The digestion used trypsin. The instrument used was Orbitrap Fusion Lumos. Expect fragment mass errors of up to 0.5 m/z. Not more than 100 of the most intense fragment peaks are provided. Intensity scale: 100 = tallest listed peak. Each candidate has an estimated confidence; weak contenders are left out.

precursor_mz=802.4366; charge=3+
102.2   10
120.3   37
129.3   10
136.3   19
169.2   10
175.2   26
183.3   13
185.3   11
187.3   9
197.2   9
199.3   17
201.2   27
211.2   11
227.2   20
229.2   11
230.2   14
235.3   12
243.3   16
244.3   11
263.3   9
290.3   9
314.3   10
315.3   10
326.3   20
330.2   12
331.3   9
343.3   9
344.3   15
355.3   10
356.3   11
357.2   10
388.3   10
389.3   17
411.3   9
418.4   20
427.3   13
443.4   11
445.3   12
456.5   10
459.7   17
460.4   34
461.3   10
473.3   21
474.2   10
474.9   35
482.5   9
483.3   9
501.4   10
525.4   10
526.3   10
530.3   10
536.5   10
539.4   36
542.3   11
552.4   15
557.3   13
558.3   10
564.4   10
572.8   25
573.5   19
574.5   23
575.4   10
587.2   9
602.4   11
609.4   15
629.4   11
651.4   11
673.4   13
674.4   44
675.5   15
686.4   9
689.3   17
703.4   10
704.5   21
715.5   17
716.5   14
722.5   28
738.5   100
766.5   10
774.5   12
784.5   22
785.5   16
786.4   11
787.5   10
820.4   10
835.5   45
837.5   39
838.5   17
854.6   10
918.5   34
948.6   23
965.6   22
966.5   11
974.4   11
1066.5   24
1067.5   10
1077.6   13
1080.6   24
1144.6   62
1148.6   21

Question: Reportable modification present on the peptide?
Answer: Yes, namely oxidation on M21.

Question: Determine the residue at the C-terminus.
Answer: Lysine, i.e. K.

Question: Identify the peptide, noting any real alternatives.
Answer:
#1 EHLALSALLEALPEPVLSLDM[+15.9949]K (98%)

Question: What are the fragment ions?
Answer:
mz,ion
609.4,y5
918.5,y8
1144.6,y10
629.4,y11(2+)
564.4,b5
651.4,b6
326.3,b6(2+)
835.5,b8
418.4,b8(2+)
948.6,b9
474.9,b9(2+)
1077.6,b10
539.4,b10(2+)
1148.6,b11
704.5,b7-H2O or y6-H2O
722.5,y6 or b7